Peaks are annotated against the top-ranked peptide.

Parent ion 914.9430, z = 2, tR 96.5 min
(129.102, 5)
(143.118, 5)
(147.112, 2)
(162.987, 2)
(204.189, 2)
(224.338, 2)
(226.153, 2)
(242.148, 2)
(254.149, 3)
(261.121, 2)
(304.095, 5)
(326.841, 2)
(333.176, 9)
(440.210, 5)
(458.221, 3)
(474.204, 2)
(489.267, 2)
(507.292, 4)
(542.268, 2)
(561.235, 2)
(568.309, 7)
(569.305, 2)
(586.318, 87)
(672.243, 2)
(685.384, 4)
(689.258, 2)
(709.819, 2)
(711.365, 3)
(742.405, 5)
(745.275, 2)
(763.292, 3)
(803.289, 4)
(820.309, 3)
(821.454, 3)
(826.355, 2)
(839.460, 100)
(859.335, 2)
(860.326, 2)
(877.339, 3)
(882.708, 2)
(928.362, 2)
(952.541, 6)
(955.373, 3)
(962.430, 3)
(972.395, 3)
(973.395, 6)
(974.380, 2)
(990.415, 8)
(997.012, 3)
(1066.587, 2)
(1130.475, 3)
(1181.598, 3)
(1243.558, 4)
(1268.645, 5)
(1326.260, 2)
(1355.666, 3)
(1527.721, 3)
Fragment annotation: y1 +K at 147.112, y3 +GE at 333.176, y5 +GV at 489.267, y6 +P at 586.318, y7 +V at 685.384, y8 +G at 742.405, y9 +P at 839.460, y10 +I at 952.541, y11 +N at 1066.587, y12 +D at 1181.598, y13 +S at 1268.645, y14 +S at 1355.666, y16 +GD at 1527.721, b5 at 474.204, b6 +S at 561.235, b8 +SD at 763.292, b9 +N at 877.339, b10 +I at 990.415, b13 +PGV at 1243.558, y1-H2O at 129.102, y6-H2O at 568.309, y9-H2O at 821.454, b8-H2O at 745.275, b9-H2O at 859.335, b10-H2O at 972.395, b10-NH3 at 973.395, a2 at 143.118, PGV internal at 254.149, MGD internal at 304.095, DNIP internal at 440.210, PGVPGV internal at 507.292
Rank 1: GLMGDSSDNIPGVPGVGEK
Match confidence: confident, 99%
Chemical formula: C76H125N21O29S; Precursor mass error: +2.3 ppm; Intensity explained: 83%; Bonds covered: 13 of 18; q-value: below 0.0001; Species: Bacillus atrophaeus; Observed mass: 1827.871 Da

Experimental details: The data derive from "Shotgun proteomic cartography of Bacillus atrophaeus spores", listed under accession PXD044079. Organism: Bacillus atrophaeus ATCC 9372. Experimental condition: strain: ATCC 9372; material: spores; extract: SDS-PAGE single band, trypsin digest. Peptides were produced with trypsin as the protease. Spectra were acquired on Q Exactive HF.